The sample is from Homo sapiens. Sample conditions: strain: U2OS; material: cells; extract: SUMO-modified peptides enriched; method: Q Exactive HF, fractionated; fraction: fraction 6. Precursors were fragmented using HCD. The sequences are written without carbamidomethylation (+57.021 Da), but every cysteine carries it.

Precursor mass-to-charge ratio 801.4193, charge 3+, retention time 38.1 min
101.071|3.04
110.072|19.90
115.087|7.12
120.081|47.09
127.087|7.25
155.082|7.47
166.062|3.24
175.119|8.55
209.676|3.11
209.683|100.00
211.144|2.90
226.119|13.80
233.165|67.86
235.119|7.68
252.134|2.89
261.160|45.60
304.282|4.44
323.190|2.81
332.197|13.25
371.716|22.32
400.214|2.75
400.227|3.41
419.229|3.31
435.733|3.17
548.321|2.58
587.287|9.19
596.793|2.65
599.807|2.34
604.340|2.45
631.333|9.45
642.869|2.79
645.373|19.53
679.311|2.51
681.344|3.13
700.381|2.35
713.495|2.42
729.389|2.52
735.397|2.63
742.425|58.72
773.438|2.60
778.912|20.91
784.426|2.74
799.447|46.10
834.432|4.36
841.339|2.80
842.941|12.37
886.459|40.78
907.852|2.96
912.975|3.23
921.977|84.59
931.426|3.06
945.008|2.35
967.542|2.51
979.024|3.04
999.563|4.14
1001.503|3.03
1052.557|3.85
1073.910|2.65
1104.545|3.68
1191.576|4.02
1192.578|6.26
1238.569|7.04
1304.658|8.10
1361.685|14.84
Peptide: [Acetyl]-TRFLASQSADRGASLGPPPYLR
ID confidence: 90%
Molecular formula: C106H168N32O32
Calculated mass: 2401.2502 Da
Error: -5.9 ppm
Intensity explained: 65%
Bonds covered: 11 of 21
From protein: Autism susceptibility gene 2 protein (AUTS2, Q8WXX7)
Position in protein: 500-521
Species: Homo sapiens
Precursor neutral mass: 2401.236 Da
Residues the ladder does not order: T1-L4, A9-A13, S14-L15, P19-L21
Peak identities: {"101.071": "imm. Q", "120.081": "imm. F", "127.087": "internal-GP-CO", "155.082": "internal-GP", "175.119": "y1", "233.165": "internal-FL-CO", "252.134": "internal-GPP", "261.160": "internal-FL", "323.190": "y5++", "332.197": "internal-FLA", "371.716": "y6++", "400.227": "y7++", "419.229": "internal-FLAS", "548.321": "y4", "645.373": "y5", "700.381": "b6-H2O", "735.397": "y14++", "742.425": "y6", "778.912": "y15++", "799.447": "y7", "834.432": "y16-NH3++", "842.941": "y16++", "886.459": "y17++", "912.975": "y18-H2O++", "921.977": "y18++", "999.563": "y9"}